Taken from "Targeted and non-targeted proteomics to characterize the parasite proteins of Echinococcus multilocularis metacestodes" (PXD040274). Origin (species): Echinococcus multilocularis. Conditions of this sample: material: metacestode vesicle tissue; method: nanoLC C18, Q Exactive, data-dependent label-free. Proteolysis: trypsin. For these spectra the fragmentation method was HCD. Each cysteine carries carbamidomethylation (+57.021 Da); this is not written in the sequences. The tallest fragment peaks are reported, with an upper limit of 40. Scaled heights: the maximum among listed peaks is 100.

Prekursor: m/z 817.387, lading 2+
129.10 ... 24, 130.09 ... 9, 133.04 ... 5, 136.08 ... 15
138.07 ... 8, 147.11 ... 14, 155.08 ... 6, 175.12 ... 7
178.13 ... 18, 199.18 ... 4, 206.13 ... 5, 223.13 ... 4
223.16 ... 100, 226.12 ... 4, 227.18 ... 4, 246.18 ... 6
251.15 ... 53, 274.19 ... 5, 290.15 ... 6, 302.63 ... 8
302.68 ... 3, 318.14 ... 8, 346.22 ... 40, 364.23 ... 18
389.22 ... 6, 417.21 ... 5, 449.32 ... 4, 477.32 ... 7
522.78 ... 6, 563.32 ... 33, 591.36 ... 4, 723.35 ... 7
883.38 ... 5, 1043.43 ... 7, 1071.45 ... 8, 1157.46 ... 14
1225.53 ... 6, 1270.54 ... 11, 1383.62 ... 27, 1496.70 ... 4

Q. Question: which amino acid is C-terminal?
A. K (lysine).

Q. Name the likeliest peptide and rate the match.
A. HILINCCCPGYVK
ID confidence: confident
Alternative assignments: none in contention

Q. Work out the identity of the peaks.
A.
147.11  y1
246.18  y2
563.32  y5
723.35  y6
883.38  y7
1157.46  y9
1270.54  y10
1383.62  y11
1496.70  y12
251.15  b2
364.23  b3
477.32  b4
591.36  b5
1071.45  b8
1225.53  b10
129.10  y1-H2O
130.09  y1-NH3
346.22  b3-H2O
223.16  a2
449.32  a4
155.08  PG internal
199.18  IL-CO internal
227.18  IL internal
318.14  PGY internal
417.21  PGYV internal
133.04  imm. C(cam)
136.08  imm. Y

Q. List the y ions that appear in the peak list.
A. y1, y2, y5, y6, y7, y9, y10, y11 and y12.

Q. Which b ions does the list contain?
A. b2, b3, b4, b5, b8 and b10.